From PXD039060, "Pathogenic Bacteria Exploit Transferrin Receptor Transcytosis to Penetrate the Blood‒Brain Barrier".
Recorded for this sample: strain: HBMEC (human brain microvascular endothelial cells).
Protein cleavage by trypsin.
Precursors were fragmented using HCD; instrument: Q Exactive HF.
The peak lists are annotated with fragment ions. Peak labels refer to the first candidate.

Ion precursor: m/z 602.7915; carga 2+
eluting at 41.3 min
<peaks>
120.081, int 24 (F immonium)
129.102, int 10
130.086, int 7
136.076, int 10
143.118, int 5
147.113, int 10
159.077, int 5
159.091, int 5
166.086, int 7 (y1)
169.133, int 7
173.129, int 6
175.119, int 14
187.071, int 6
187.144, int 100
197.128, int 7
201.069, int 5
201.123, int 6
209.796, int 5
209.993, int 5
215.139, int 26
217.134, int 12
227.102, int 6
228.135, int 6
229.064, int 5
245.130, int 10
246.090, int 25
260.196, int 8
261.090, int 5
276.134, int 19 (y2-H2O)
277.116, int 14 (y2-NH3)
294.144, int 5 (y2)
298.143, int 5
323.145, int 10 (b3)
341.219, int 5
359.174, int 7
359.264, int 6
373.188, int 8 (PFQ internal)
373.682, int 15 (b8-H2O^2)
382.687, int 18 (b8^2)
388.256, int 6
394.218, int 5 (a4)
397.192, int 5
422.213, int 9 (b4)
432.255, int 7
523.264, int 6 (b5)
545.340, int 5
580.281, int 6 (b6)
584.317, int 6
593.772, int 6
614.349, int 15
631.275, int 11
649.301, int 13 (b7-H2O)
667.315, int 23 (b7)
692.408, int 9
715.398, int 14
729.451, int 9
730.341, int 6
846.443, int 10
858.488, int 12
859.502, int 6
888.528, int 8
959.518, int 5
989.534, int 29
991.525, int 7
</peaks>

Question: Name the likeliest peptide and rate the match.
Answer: GQHVTGSPFQF
Match probability: 99%

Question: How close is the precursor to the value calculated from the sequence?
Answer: The mass error is +1.0 ppm, as the calculated m/z is 602.7909.